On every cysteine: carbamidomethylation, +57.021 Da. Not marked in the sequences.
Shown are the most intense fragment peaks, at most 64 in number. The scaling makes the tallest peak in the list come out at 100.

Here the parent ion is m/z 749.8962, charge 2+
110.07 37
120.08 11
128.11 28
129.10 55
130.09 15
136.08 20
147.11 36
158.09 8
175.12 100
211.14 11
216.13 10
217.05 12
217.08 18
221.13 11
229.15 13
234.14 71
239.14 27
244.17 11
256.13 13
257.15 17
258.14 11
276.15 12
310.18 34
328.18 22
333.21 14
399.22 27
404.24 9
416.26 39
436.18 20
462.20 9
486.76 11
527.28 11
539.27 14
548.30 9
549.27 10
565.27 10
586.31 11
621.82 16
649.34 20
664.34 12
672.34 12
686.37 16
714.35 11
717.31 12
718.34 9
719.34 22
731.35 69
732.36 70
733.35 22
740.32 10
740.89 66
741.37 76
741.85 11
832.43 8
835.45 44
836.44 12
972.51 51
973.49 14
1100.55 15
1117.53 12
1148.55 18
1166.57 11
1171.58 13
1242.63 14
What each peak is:
m/z 147.11: y1 +K
m/z 234.14: y2 +S
m/z 333.21: y3 +V
m/z 404.24: y4 +A
m/z 548.30: y6 +GS
m/z 649.34: y7 +T
m/z 835.45: y9 +SV
m/z 972.51: y10 +H
m/z 486.76: y10^2+
m/z 1100.55: y11 +Q
m/z 1171.58: y12 +A
m/z 586.31: y12^2+
m/z 1242.63: y13 +A
m/z 621.82: y13^2+
m/z 672.34: y14^2+ +T
m/z 257.15: b2 +(ac)-IT
m/z 328.18: b3 +A
m/z 399.22: b4 +A
m/z 527.28: b5 +Q
m/z 664.34: b6 +H
m/z 1166.57: b12
m/z 129.10: y1-18
m/z 130.09: y1-17
m/z 216.13: y2-18
m/z 239.14: b2-18
m/z 310.18: b3-18
m/z 733.35: b7-18
m/z 832.43: b8-18
m/z 539.27: b11-18^2+
m/z 1148.55: b12-18
m/z 128.11: a1
m/z 229.15: a2
m/z 740.89: prec-18^2+
m/z 741.37: prec-17^2+
m/z 258.14: internal-VTG
m/z 110.07: immonium H
Proposed sequence: (ac)-ITAAQHSVTGSAVSK
ID confidence: 85%
PTMs: acetylation on the N-terminus
Chemical formula: C63H107N19O23
Precursor error: -0.6 ppm
Share of listed intensity explained: 60%
Residues whose order the peaks leave open: S7-V8, G10-S11

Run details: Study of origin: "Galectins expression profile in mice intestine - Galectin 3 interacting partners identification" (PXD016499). Sample species: Mus musculus. Experimental condition: strain: C57BL/6; material: jejunum enterocytes. The proteins underwent trypsin digestion. Acquired with HCD fragmentation.